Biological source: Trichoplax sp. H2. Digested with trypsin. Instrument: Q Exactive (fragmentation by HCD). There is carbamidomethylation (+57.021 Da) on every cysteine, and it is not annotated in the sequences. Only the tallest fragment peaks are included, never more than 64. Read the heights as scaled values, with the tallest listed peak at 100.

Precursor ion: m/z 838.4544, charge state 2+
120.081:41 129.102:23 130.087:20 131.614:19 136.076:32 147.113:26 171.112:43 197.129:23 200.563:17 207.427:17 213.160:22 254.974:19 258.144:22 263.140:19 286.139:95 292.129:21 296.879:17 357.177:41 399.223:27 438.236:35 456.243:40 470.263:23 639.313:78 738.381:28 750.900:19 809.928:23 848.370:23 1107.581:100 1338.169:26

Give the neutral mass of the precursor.
(m/z − 1.00728) × 2 = 1674.894 Da.

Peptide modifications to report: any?
No, there is none to report.

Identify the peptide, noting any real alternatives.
{"IGLDAVLQQVSNYQK": "secure"}

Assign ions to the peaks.
1107.581 y9; 286.139 GLD internal; 639.313 y5; 171.112 b2; 357.177 GLDA internal; 438.236 y3; 136.076 imm. Y; 738.381 y6; 399.223 b4; 147.113 y1; 470.263 b5; 129.102 y1-H2O; 258.144 y2-NH3; 213.160 VL internal; 292.129 YQ internal; 130.087 y1-NH3

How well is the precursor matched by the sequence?
Using the theoretical m/z of 838.4543, one obtains an error of +0.1 ppm.

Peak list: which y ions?
y1, y3, y5, y6 and y9.

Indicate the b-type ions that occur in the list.
b2, b4 and b5.

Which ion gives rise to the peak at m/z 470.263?
Peak m/z 470.263 -> b5: the first 5 residues (IGLDA), charge 1+.